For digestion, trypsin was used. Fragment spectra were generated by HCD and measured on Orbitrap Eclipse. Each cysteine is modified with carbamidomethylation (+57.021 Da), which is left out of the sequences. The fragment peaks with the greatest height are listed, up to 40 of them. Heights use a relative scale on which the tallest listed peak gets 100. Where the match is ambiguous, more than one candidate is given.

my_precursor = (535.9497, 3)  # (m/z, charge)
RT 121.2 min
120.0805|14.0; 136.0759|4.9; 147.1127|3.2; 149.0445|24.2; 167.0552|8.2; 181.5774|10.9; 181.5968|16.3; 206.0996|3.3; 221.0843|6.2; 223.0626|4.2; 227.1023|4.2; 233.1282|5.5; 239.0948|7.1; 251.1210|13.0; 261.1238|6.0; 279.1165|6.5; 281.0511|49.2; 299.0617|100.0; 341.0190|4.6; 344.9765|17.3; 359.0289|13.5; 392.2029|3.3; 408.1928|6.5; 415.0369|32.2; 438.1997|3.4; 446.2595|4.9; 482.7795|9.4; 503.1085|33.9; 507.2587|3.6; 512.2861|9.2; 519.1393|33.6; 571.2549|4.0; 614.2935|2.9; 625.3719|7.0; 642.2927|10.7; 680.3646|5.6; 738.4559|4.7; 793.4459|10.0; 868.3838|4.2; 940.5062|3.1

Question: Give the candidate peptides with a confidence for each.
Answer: PYFYAPELLFFAK [near certain]

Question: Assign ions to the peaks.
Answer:
| m/z | ion |
|---|---|
| 120.0805 | imm F |
| 642.2927 | b5 |
| 482.7795 | y8²⁺ |
| 512.2861 | y4 |
| 625.3719 | y5 |
| 408.1928 | b3 |
| 261.1238 | b2 |
| 233.1282 | a2 |
| 136.0759 | imm Y |
| 738.4559 | y6 |
| 868.3838 | b7 |
| 571.2549 | b4 |
| 147.1127 | y1 |
| 614.2935 | a5 |